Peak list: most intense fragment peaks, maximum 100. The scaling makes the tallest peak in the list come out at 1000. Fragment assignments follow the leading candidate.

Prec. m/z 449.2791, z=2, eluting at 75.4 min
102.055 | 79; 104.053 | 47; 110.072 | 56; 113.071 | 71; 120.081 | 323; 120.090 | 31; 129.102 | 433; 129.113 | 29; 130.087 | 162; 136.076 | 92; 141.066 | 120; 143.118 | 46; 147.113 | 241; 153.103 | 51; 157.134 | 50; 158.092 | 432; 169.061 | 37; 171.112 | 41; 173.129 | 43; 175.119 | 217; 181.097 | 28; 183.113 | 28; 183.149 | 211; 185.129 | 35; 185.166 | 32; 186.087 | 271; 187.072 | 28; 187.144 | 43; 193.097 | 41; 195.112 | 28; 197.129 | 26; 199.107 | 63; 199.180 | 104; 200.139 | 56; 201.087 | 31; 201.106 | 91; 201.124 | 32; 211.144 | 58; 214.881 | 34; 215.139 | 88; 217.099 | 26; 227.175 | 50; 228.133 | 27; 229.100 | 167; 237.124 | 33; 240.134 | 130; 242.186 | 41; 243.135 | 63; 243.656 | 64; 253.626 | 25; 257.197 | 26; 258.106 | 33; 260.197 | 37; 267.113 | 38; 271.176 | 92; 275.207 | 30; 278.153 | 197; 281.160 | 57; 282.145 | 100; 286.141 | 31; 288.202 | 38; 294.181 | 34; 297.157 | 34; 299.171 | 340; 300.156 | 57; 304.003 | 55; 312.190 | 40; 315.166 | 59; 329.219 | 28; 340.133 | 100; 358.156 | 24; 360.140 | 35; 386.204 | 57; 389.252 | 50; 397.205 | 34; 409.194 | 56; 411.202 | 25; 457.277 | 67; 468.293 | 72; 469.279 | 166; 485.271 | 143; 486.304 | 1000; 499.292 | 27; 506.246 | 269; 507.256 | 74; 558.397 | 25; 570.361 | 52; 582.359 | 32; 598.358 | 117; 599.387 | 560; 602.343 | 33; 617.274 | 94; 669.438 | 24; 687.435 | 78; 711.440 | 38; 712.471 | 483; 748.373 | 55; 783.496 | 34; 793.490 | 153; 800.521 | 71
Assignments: 129.113 is Imm-R; 157.134 is internal AL-CO; 158.092 is a2; 169.061 is b2-NH3; 171.112 is internal PT-CO; 175.119 is y1; 181.097 is internal PT-H2O; 183.149 is internal LP-CO; 185.129 is internal AL; 186.087 is b2; 187.144 is internal TI-CO; 197.129 is internal TI-H2O; 199.107 is internal PT; 199.180 is internal LL-CO; 211.144 is internal LP; 215.139 is internal TI; 227.175 is internal LL; 243.656 is y4 2+; 271.176 is a3; 281.160 is b3-H2O; 282.145 is b3-NH3; 288.202 is y2; 294.181 is internal LPT-H2O; 299.171 is b3; 312.190 is internal LPT; 389.252 is y3; 468.293 is y4-H2O; 469.279 is y4-NH3; 486.304 is y4; 582.359 is y5-NH3; 599.387 is y5; 712.471 is y6
Top hit: NALLPTIR, probability 0.99
Elemental formula: C40H72N12O11
Theoretical neutral mass: 896.5444 Da
Backbone bonds with an ion: 6 of 7
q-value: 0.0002
Protein: DNA polymerase III subunit delta (holB, A0AAI8MLP1)
Observed mass: 896.544 Da

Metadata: Taxonomy: Helicobacter cinaedi CCUG 18818 = ATCC BAA-847. Experimental condition: strain: ATCC BAA-847. Protein digestion was performed with trypsin. Instrument used: Q Exactive HF.